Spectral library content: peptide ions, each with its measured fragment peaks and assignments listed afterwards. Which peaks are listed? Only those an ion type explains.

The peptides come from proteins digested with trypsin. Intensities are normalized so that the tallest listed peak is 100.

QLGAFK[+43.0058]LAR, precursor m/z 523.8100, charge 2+
<peaks>
120.081, 100% immonium F
129.066, 21% int GA
157.133, 32% int LA-28
171.113, 19% int LG
175.119, 82% y1
185.128, 19% int LA
214.154, 39% a2
224.139, 24% b2-18
225.123, 30% b2-17
246.156, 26% y2
353.182, 22% b4-17
359.239, 53% y3
513.316, 21% y4-17
530.341, 15% y4
660.383, 24% y5-17
677.411, 20% y5
788.445, 24% y7-17
805.466, 51% y7
</peaks>
Assignment confidence: 0.90